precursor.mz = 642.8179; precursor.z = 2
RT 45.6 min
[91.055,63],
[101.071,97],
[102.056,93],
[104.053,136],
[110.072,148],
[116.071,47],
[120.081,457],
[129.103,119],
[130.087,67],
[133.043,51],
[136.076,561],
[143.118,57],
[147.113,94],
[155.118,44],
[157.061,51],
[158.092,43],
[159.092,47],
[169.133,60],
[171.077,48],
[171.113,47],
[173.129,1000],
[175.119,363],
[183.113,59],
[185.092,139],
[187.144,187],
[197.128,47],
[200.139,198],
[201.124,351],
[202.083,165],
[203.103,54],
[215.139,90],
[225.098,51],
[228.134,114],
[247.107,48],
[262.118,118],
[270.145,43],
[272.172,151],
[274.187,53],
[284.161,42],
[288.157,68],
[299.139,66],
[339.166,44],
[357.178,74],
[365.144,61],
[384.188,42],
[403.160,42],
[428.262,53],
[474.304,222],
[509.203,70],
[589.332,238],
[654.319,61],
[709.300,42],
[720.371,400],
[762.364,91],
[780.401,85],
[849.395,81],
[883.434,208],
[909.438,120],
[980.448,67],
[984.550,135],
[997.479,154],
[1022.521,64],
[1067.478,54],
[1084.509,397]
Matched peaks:
mz,ion
175.119,y(1)
274.187,y(2)
474.304,y(4)
589.332,y(5)
720.371,y(6)
883.434,y(7)
997.479,y(8)
1084.509,y(9)
201.124,b(2)
288.157,b(3)
158.092,y(1)-NH3
980.448,y(8)-NH3
1067.478,y(9)-NH3
183.113,b(2)-H2O
270.145,b(3)-H2O
384.188,b(4)-H2O
173.129,a(2)
202.083,internal SN
365.144,internal SNY
104.053,imm. M
136.076,imm. Y
Best match: SLSNYMDTVVR
Reliability: 99%
Modifications: none
Molecular formula: C54H89N15O19S
Monoisotopic mass: 1283.6180 Da
Matched intensity: 55%
Measured neutral mass: 1283.621 Da

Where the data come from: Digestion enzyme: trypsin. Fragmentation used: HCD.